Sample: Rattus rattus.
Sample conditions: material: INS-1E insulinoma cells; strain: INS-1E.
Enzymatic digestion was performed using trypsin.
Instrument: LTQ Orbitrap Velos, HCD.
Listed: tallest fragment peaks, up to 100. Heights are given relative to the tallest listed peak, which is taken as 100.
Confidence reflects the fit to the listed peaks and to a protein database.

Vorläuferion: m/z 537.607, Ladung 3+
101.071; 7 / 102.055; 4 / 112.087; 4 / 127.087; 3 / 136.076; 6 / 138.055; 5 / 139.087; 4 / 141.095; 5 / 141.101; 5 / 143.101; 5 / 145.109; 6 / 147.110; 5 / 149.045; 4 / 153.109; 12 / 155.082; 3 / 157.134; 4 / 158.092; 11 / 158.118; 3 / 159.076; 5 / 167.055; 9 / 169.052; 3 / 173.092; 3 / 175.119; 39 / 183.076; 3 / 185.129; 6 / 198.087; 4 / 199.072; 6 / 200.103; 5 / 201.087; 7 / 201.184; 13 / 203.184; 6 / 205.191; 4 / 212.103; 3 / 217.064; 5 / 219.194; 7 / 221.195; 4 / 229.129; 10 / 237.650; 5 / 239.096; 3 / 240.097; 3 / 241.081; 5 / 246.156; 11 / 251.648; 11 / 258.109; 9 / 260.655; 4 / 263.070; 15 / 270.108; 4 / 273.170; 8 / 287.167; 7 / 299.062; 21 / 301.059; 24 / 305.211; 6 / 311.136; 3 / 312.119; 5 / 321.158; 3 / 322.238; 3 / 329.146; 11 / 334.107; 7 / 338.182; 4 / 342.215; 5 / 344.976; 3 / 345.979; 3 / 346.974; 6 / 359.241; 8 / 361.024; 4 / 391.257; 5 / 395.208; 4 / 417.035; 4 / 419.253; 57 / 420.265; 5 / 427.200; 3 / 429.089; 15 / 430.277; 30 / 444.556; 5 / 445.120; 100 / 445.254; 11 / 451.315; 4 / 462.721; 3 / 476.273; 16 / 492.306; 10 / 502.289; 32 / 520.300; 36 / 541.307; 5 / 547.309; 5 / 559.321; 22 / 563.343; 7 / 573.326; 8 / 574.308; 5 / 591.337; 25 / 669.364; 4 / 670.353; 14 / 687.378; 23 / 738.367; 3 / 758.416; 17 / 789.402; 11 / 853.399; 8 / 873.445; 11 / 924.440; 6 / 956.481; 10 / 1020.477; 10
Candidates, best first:
#1 [iTRAQ8plex]-NTAM[Oxidation]DAQEALAR, almost certain
Mods: an iTRAQ 8-plex tag on the N-terminus and oxidation on M4
Explained intensity: 56%
Cleavages seen: 11 of 11
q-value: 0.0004
Measured neutral mass: 1609.799 Da
Ions assigned:
101.071,immonium Q
102.055,immonium E
112.087,immonium R-NH3
155.082,int. TA-H2O
157.134,int. AL-CO
158.092,y1-NH3
173.092,int. TA
175.119,y1
183.076,int. EA-H2O
185.129,int. AL
200.103,int. AQ
201.087,int. EA
229.129,y2-NH3
240.097,int. QE-H2O
246.156,y2
258.109,int. QE
263.070,int. M[Oxidation]D
305.211,cleaved tag
311.136,int. AQE-H2O
329.146,int. AQE
334.107,int. AM[Oxidation]D
342.215,y3-NH3
359.241,y3
391.257,a1
419.253,b1
430.277,y4
492.306,a2
502.289,b2-H2O
520.300,b2
541.307,y5-H2O
559.321,y5
563.343,a3
573.326,b3-H2O
574.308,b3-NH3
591.337,b3
669.364,y6-H2O
670.353,y6-NH3
687.378,y6
738.367,b4
758.416,y7
789.402,b5-CH4SO
853.399,b5
873.445,y8
924.440,b6
956.481,y9-CH4SO
1020.477,y9